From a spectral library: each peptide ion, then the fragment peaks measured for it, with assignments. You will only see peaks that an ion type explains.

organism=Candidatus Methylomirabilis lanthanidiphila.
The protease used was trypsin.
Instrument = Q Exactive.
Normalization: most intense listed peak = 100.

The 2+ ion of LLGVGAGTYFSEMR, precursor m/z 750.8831
[136.076,22] Y immonium
[143.118,5] int(LG-CO)
[171.113,7] int(LG)
[175.119,24] y1
[199.181,49] a2
[214.119,6] int(GVG)
[227.175,31] b2
[228.133,6] int(VGA)
[235.108,3] int(FS)
[284.197,36] b3
[285.156,3] int(GVGA)
[306.159,10] y2
[522.233,8] y4
[669.304,14] y5
[832.363,10] y6
[933.412,12] y7
[990.438,46] y8
[1061.475,14] y9
[1100.483,8] y10-H2O
[1118.494,100] y10
[1217.570,11] y11
[1274.584,51] y12
Match confidence: 0.99

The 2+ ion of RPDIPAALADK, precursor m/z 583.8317
[129.102,100] y1-H2O
[130.087,39] y1-NH3
[147.113,54] y1
[244.129,12] y2-H2O
[254.161,12] b2
[262.140,49] y2
[333.177,36] y3
[369.188,45] b3
[446.261,13] y4
[482.275,26] b4
[650.361,27] b6
[721.400,95] b7
[806.489,20] a8
[834.485,42] b8
[877.525,28] a9
[905.521,30] b9
[1020.546,52] b10
Match confidence: 0.99